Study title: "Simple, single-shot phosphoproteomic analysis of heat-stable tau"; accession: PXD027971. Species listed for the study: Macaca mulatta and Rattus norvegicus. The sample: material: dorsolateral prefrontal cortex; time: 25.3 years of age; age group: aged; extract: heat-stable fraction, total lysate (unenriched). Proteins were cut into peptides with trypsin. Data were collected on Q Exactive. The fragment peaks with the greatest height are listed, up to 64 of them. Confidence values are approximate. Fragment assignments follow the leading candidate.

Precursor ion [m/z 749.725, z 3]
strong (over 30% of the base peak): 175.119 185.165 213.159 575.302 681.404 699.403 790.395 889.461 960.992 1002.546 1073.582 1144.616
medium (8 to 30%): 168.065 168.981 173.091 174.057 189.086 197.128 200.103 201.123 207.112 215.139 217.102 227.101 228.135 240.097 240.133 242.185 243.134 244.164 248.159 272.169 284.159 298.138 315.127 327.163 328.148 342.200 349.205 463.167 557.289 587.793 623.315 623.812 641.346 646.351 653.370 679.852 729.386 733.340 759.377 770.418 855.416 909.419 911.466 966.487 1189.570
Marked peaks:
248.159: y2
349.205: y3
575.302: y5
790.395: y7
889.461: y8
1002.546: y9
1073.582: y10
1144.616: y11
641.346: y12++
960.992: y18++
327.163: b3
966.487: b9
587.793: b11++
623.315: b12++
679.852: b13++
729.386: b14++
557.289: y5-H2O
185.165: int LV-CO
213.159: int LV
227.101: int PE
242.185: int LK
328.148: int PET
623.812: b12++ 13C
Match: [Gln->pyro-Glu]-QSKPGEDLKHAALVSQPETTK (very high)
Modifications: cyclisation to pyroglutamate on the N-terminus; Theoretical neutral mass: 2246.1543 Da; Bonds covered: 10 of 20; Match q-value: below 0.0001; Observed mass: 2246.153 Da; Residues the ladder does not order: Q1-K3, P4-K9, S15-Q16, P17-E18, T20-K21